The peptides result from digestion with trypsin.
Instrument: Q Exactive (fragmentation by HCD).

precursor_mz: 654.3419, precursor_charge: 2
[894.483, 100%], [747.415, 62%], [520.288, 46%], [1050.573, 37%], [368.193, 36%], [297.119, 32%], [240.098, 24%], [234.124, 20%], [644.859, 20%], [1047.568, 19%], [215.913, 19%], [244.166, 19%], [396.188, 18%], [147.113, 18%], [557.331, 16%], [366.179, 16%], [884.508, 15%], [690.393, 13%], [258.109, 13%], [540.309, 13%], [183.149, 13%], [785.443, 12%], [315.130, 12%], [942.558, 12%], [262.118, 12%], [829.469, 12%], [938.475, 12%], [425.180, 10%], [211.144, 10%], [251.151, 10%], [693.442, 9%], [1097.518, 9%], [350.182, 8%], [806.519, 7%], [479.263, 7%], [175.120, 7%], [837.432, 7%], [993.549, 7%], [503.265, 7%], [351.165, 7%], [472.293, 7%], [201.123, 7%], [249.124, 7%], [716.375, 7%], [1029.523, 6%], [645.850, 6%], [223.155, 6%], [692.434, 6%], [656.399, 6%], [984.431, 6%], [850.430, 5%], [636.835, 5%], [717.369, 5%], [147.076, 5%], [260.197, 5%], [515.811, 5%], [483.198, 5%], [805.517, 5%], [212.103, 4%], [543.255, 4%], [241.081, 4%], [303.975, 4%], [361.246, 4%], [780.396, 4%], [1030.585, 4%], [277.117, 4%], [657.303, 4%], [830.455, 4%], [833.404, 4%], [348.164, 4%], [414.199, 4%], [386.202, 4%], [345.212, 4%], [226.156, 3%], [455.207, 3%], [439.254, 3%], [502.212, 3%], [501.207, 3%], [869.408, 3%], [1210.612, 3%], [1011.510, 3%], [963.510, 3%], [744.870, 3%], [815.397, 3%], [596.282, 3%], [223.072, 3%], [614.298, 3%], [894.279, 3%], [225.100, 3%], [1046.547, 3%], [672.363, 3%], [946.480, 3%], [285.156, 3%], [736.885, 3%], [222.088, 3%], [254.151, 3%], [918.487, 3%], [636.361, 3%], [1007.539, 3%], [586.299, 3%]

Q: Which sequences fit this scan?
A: EQGVFGGIPTFR, 99%

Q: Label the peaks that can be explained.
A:
y1 175.12
y4 520.29
y6 690.39
y7 747.42
y8 894.48
y9 993.55
y10 1050.57
b2 258.11
b3 315.13
b4 414.20
y4-NH3 503.27
b2-H2O 240.10
b2-NH3 241.08
b3-H2O 297.12
b4-H2O 396.19
b5-H2O 543.26
b7-H2O 657.30
a4 386.20
int. IP-CO 183.15
int. IP 211.14
int. TF 249.12
int. FGG 262.12
int. QGV 285.16

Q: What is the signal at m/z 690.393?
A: mz=690.393; ion=y6; description=the last 6 residues (GIPTFR), charge 1+

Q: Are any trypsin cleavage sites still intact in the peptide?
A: No.

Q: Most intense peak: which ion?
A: Assignment for m/z 894.483: y8, i.e. the last 8 residues (FGGIPTFR), charge 1+.

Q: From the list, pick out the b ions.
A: b2, b3 and b4.